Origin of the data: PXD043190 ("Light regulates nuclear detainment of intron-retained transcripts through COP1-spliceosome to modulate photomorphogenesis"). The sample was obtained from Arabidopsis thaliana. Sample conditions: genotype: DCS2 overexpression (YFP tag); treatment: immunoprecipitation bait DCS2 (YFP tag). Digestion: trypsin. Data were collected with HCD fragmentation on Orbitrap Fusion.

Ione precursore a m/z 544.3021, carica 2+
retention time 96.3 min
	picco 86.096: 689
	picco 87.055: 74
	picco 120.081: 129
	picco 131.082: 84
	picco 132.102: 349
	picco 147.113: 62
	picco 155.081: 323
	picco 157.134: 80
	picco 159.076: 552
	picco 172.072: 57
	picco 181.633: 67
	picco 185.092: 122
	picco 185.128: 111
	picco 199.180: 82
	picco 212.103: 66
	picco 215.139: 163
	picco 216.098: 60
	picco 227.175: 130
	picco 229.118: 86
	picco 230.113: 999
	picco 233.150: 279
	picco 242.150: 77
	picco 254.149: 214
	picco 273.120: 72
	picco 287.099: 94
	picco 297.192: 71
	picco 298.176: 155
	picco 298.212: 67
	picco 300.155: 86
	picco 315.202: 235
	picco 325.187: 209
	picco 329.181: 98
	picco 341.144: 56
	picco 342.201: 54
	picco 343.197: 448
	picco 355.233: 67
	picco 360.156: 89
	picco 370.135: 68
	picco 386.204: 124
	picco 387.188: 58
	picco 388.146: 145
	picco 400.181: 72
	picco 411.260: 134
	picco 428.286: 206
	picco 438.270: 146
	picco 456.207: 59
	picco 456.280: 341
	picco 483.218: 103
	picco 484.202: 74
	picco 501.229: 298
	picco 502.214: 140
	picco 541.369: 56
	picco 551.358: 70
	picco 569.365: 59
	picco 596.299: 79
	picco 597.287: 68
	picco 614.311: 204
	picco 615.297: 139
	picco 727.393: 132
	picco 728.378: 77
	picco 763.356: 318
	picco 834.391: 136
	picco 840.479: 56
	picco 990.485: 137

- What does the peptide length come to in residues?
  Number of residues: 11.

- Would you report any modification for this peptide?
  No reportable modification.

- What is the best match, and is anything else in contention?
  TGALLLDGNTL (confidence 0.99)

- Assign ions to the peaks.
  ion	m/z
immonium L/I	86.096
immonium N	87.055
a2	131.082
y1	132.102
internal-AL-CO	157.134
b2	159.076
internal-GN	172.072
internal-AL	185.128
internal-LL-CO	199.180
b3-H2O	212.103
y2-H2O	215.139
internal-NT	216.098
internal-LL	227.175
internal-LD	229.118
b3	230.113
y2	233.150
internal-GAL	242.150
internal-GNT	273.120
internal-DGN	287.099
internal-ALL	298.212
a4	315.202
b4-H2O	325.187
y3-H2O	329.181
internal-LLD	342.201
b4	343.197
internal-GALL	355.233
y4-H2O	386.204
y4-NH3	387.188
internal-DGNT	388.146
internal-LDGN	400.181
a5	428.286
b5-H2O	438.270
b5	456.280
y5-H2O	501.229
y5-NH3	502.214
a6	541.369
b6-H2O	551.358
b6	569.365
y6-H2O	614.311
y6-NH3	615.297
y7-H2O	727.393
y7-NH3	728.378
y8-H2O	840.479

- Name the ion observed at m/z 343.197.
  m/z 343.197 corresponds to b4, i.e. the first 4 residues (TGAL), charge 1+.

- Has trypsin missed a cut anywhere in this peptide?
  Missed cleavages: none.

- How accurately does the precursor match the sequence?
  That is an error of -2.2 ppm, since the calculated m/z is 544.3033.